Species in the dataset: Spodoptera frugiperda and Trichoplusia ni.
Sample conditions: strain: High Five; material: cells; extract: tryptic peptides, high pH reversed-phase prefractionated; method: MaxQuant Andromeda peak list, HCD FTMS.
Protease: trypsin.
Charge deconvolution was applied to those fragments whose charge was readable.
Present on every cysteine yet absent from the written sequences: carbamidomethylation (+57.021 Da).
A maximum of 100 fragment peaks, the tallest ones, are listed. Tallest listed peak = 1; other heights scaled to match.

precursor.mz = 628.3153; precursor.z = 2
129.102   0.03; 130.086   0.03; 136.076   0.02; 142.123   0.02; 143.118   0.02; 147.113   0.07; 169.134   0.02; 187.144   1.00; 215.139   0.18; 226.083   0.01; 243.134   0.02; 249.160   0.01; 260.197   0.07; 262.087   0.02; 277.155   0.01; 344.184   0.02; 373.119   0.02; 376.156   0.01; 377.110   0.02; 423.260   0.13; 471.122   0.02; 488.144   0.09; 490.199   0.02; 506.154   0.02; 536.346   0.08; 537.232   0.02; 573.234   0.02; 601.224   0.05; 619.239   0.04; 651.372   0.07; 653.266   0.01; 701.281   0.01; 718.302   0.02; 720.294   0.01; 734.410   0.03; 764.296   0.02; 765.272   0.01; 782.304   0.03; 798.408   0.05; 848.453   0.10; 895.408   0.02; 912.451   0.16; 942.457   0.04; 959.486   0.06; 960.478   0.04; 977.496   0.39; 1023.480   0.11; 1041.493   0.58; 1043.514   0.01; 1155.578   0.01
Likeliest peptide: TIENM[Oxidation]DLYLK, high, 99%
Molecular formula: C55H90N12O19S
Precursor error: -0.4 ppm
Explained intensity: 84%
Interpreted peaks:
mz,ion
129.102,y1-H2O+
130.086,y1-NH3+
136.076,imm(Y)
147.113,y1+
187.144,a2+
215.139,b2+
243.134,IE internal
249.160,LY-CO internal
260.197,y2+
262.087,NM[Oxidation] internal
277.155,LY internal
344.184,b3+
376.156,M[Oxidation]DL internal
377.110,NM[Oxidation]D internal
423.260,y3+
490.199,NM[Oxidation]DL internal
506.154,ENM[Oxidation]D internal
536.346,y4+
651.372,y5+
720.294,b6+
734.410,y6-CH4SO+
798.408,y6+
848.453,y7-CH4SO+
912.451,y7+
977.496,y8-CH4SO+
1023.480,y8-H2O+
1041.493,y8+